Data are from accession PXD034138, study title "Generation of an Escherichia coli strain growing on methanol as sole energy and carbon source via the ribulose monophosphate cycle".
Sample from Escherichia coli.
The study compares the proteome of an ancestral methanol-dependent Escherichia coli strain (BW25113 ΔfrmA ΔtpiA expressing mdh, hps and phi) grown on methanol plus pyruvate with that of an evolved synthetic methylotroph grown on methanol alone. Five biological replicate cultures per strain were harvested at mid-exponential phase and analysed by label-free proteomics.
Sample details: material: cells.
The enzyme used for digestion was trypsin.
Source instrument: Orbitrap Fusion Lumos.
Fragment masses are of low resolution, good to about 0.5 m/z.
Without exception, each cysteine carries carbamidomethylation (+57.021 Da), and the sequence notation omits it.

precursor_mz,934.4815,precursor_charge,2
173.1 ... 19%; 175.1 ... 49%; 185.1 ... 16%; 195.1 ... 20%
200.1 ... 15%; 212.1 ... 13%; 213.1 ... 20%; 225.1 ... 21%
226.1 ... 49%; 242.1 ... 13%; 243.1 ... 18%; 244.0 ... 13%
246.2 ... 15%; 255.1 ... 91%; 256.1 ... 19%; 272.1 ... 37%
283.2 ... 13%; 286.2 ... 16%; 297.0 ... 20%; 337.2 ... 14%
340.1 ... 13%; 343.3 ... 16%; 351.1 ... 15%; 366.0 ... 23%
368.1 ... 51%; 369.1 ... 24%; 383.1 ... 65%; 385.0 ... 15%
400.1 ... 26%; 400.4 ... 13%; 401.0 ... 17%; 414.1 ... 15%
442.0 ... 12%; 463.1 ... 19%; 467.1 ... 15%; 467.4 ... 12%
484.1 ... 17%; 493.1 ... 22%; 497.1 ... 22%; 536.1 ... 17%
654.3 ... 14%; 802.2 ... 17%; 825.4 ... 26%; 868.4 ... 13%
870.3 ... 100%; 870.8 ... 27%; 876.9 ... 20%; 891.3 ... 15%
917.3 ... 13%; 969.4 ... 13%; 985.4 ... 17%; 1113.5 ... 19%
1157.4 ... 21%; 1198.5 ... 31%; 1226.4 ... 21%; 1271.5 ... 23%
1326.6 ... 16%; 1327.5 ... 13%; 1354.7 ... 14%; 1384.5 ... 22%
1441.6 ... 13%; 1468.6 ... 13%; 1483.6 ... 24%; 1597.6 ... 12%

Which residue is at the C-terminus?
It is arginine (R).

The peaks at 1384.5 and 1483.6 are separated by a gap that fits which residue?
The step is 99.1; valine (V) has residue mass 99.1 and matches it.

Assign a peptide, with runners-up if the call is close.
DRIVLNNCQLQNPQR
Posterior probability: 99%

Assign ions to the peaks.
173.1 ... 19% [unknown]; 175.1 ... 49% [y1]; 185.1 ... 16% [unknown]; 195.1 ... 20% [unknown]
200.1 ... 15% [unknown]; 212.1 ... 13% [unknown]; 213.1 ... 20% [unknown]; 225.1 ... 21% [unknown]
226.1 ... 49% [unknown]; 242.1 ... 13% [unknown]; 243.1 ... 18% [unknown]; 244.0 ... 13% [unknown]
246.2 ... 15% [unknown]; 255.1 ... 91% [b2-NH3]; 256.1 ... 19% [unknown]; 272.1 ... 37% [b2]
283.2 ... 13% [unknown]; 286.2 ... 16% [unknown]; 297.0 ... 20% [unknown]; 337.2 ... 14% [unknown]
340.1 ... 13% [unknown]; 343.3 ... 16% [unknown]; 351.1 ... 15% [unknown]; 366.0 ... 23% [unknown]
368.1 ... 51% [b3-NH3]; 369.1 ... 24% [unknown]; 383.1 ... 65% [y3-NH3]; 385.0 ... 15% [b3]
400.1 ... 26% [y3]; 400.4 ... 13% [unknown]; 401.0 ... 17% [unknown]; 414.1 ... 15% [unknown]
442.0 ... 12% [unknown]; 463.1 ... 19% [unknown]; 467.1 ... 15% [b4-NH3]; 467.4 ... 12% [unknown]
484.1 ... 17% [b4]; 493.1 ... 22% [unknown]; 497.1 ... 22% [y4-NH3]; 536.1 ... 17% [unknown]
654.3 ... 14% [unknown]; 802.2 ... 17% [unknown]; 825.4 ... 26% [b7]; 868.4 ... 13% [unknown]
870.3 ... 100% [unknown]; 870.8 ... 27% [unknown]; 876.9 ... 20% [y14²⁺]; 891.3 ... 15% [unknown]
917.3 ... 13% [unknown]; 969.4 ... 13% [unknown]; 985.4 ... 17% [b8]; 1113.5 ... 19% [b9]
1157.4 ... 21% [y9]; 1198.5 ... 31% [unknown]; 1226.4 ... 21% [b10]; 1271.5 ... 23% [y10]
1326.6 ... 16% [unknown]; 1327.5 ... 13% [unknown]; 1354.7 ... 14% [b11]; 1384.5 ... 22% [y11]
1441.6 ... 13% [unknown]; 1468.6 ... 13% [b12]; 1483.6 ... 24% [y12]; 1597.6 ... 12% [unknown]